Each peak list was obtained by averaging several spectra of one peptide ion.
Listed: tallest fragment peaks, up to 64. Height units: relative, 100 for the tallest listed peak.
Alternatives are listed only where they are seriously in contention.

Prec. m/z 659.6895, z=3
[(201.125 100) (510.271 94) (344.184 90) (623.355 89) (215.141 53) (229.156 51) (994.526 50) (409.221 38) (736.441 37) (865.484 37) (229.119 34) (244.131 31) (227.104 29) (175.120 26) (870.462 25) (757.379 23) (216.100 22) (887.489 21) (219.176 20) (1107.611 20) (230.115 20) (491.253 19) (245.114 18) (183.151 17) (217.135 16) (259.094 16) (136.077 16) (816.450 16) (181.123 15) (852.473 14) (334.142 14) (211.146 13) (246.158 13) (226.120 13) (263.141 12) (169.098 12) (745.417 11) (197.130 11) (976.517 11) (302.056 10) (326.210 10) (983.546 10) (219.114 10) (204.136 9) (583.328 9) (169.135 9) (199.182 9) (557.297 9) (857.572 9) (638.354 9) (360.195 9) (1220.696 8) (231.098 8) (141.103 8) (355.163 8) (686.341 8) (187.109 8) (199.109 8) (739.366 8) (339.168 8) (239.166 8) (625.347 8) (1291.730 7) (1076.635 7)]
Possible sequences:
1) DISQLEALIEELLTYAR | 99%
Molecular formula: C88H145N21O30
Calculated monoisotopic mass: 1976.0466 Da
Bonds covered: 13 of 16
Source protein: Sensor protein RstB (rstB, P18392)
Peak assignments: immonium Y 136.077; y1+ 175.120; int. LT-H2O 197.130; a2+ 201.125; int. LT 215.141; int. SQ 216.100; b2+ 229.119; int. EE-CO 231.098; y2+ 246.158; int. EE 259.094; y3+ 409.221; y4+ 510.271; b5+ 557.297; y5+ 623.355; b6+ 686.341; y6+ 736.441; b7-H2O+ 739.366; b7+ 757.379; y7+ 865.484; b8+ 870.462; y8-H2O+ 976.517; b9+ 983.546; y8+ 994.526; y9+ 1107.611; y10+ 1220.696; y11+ 1291.730

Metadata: The sample under study is from Escherichia coli. Fragmentation was carried out by HCD.